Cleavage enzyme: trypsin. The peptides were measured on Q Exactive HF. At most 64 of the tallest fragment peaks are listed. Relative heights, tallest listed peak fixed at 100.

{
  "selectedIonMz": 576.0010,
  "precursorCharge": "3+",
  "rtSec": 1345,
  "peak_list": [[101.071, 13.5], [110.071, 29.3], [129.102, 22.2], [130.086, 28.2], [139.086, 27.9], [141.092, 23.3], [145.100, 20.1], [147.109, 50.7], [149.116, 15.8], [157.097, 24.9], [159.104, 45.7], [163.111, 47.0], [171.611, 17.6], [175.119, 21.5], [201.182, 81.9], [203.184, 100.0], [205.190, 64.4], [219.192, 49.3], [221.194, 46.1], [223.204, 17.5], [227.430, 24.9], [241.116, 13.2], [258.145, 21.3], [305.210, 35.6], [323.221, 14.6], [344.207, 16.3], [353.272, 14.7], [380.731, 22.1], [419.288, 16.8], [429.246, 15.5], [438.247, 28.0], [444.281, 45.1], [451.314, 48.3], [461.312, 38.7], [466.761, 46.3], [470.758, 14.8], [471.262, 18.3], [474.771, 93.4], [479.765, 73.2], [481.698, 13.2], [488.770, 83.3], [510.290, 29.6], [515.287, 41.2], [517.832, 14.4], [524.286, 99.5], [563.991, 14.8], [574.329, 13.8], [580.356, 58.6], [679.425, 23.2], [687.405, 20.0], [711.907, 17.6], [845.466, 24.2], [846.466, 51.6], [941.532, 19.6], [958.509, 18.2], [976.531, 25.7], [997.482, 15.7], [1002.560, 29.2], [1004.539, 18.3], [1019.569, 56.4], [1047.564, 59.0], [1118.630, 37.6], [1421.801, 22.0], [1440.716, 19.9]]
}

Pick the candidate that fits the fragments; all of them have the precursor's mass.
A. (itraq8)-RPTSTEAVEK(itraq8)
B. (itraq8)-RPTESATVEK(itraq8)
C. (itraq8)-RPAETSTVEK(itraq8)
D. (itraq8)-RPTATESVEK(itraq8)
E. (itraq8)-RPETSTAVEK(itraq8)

Candidate E. Per candidate, the matched b and y ions number 8 for A, 7 for B, 6 for C, 6 for D and 11 for E.

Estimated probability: 99%
Marked peaks:
* 305.210 = whole tag
* 344.207 = b3++
* 429.246 = b5-H2O++
* 438.247 = b5++
* 451.314 = y1
* 461.312 = b1
* 479.765 = b6-H2O++
* 488.770 = b6++
* 515.287 = b7-H2O++
* 524.286 = b7++
* 580.356 = y2
* 679.425 = y3
* 687.405 = b3
* 958.509 = b6-H2O
* 976.531 = b6
* 1019.569 = a7
* 1047.564 = b7